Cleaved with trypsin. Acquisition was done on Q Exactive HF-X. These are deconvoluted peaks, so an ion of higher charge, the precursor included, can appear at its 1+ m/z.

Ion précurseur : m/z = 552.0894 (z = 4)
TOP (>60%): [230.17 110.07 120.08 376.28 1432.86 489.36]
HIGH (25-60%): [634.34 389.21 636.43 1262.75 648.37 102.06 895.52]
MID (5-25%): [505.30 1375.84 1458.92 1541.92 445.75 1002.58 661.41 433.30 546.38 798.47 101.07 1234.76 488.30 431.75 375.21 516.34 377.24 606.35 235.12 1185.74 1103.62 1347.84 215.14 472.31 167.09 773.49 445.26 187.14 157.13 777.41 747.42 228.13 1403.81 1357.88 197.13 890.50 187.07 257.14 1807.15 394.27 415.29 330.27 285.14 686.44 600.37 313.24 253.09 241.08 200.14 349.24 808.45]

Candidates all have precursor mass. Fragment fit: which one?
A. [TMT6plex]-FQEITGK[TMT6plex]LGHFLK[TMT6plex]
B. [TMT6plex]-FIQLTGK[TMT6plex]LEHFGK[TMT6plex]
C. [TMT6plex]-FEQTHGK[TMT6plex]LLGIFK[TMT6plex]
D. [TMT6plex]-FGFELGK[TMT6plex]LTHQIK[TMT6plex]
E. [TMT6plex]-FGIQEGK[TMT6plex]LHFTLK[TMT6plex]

Best fit: A

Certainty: 0.99
Fragment ions:
  101.07 immonium Q
  102.06 immonium E
  110.07 immonium H
  120.08 immonium F
  187.14 internal IT-CO
  197.13 internal IT-H2O
  215.14 internal IT
  230.17 tag ion
  257.14 internal HF-CO
  285.14 internal HF
  349.24 a1
  376.28 y1
  377.24 b1
  415.29 internal GK[TMT6plex]
  489.36 y2
  505.30 b2
  516.34 internal TGK[TMT6plex]
  606.35 a3
  634.34 b3
  636.43 y3
  747.42 b4
  773.49 y4
  1234.76 a7
  1262.75 b7
  1347.84 a8
  1357.88 y8
  1375.84 b8
  1432.86 b9
  1458.92 y9